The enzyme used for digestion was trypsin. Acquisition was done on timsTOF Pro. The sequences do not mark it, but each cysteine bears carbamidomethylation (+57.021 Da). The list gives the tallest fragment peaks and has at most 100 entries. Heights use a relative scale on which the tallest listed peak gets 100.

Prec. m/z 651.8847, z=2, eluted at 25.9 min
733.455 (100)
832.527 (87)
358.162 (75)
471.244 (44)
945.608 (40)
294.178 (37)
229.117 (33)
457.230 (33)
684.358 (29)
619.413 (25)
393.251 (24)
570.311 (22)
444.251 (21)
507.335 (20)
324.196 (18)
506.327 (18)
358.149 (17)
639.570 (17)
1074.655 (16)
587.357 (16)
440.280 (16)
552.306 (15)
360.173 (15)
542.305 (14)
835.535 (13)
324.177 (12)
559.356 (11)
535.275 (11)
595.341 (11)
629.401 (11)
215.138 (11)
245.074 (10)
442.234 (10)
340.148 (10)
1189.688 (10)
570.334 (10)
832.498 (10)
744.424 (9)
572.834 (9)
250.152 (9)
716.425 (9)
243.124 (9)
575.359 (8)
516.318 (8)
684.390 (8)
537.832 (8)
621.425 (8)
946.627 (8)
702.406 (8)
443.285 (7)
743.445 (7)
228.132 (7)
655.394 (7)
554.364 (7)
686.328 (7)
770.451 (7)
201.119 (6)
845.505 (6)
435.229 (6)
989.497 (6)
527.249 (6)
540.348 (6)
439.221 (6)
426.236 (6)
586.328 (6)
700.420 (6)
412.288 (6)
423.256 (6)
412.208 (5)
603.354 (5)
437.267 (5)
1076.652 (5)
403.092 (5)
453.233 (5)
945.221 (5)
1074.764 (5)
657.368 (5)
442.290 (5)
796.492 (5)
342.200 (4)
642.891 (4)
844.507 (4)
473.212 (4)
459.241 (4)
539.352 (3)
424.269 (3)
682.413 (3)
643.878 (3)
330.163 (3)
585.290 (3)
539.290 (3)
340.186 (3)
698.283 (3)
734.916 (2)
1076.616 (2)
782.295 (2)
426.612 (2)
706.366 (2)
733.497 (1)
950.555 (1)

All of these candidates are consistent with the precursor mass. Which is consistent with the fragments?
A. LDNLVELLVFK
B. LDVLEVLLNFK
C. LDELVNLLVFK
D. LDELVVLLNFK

Choice C, LDELVNLLVFK.

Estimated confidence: 99%
Ion assignments: 294.178: y2 +FK | 393.251: y3 +V | 506.327: y4 +L | 619.413: y5 +L | 733.455: y6 +N | 832.527: y7 +V | 945.608: y8 +L | 1074.655: y9 +E | 537.832: y9++ | 1189.688: y10 +D | 595.341: y10++ | 229.117: b2 +LD | 358.162: b3 +E | 471.244: b4 +L | 570.311: b5 +V | 684.358: b6 +N | 716.425: y6-NH3 | 340.148: b3-H2O | 453.233: b4-H2O | 552.306: b5-H2O | 330.163: a3 | 642.891: parent-H2O++ | 228.132: internal NL | 245.074: internal DE | 342.200: internal ELV | 457.230: internal DELV